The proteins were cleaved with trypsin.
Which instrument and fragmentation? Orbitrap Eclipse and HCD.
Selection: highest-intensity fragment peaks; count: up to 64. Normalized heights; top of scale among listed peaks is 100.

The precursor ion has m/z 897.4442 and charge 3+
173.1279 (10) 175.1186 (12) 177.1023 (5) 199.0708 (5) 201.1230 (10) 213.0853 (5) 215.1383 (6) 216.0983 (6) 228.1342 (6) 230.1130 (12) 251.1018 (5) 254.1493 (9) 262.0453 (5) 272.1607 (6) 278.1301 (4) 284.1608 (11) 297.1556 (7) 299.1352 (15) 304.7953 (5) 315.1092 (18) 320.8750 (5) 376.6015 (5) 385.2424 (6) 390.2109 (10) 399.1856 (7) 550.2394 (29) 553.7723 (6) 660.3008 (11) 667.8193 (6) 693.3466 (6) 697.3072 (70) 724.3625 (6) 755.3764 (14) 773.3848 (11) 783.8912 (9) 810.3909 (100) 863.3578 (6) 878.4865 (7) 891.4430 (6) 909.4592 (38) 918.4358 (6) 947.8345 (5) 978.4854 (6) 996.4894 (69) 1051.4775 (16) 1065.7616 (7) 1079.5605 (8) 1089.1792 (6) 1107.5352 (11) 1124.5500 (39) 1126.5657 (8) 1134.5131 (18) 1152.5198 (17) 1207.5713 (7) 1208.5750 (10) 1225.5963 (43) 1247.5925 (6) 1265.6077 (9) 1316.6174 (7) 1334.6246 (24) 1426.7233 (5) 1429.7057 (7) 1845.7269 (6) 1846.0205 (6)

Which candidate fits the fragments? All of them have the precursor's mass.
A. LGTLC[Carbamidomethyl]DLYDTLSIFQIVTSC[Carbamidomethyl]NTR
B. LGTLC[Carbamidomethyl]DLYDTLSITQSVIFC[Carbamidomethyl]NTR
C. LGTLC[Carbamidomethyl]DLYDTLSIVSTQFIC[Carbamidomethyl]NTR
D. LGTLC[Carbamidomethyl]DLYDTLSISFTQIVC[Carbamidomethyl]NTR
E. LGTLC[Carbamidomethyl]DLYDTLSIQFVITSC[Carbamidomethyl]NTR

Option B: LGTLC[Carbamidomethyl]DLYDTLSITQSVIFC[Carbamidomethyl]NTR. Ion matches (b and y): 11 for A, 16 for B, 12 for C, 11 for D and 11 for E.

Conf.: very high
What each peak is:
| m/z | ion |
|---|---|
| 810.3909 | y6 |
| 697.3072 | y5 |
| 996.4894 | y8 |
| 1225.5963 | y10 |
| 1124.5500 | y9 |
| 909.4592 | y7 |
| 550.2394 | y4 |
| 1334.6246 | b12-H2O |
| 1134.5131 | b10-H2O |
| 1152.5198 | b10 |
| 1051.4775 | b9 |
| 755.3764 | b7-H2O |
| 230.1130 | int. TQ |
| 175.1186 | y1 |
| 773.3848 | b7 |
| 660.3008 | b6 |
| 1208.5750 | y10-NH3 |
| 390.2109 | y3 |
| 201.1230 | int. LS |
| 173.1279 | int. LS-CO |
| 1265.6077 | b11 |
| 254.1493 | b3-H2O |
| 1247.5925 | b11-H2O |
| 215.1383 | int. TL |
| 272.1607 | b3 |
| 216.0983 | int. QS |
| 978.4854 | y8-H2O |
| 891.4430 | parent-H2O^3 |
| 385.2424 | b4 |
| 918.4358 | b8-H2O |
| 553.7723 | y9-H2O^2 |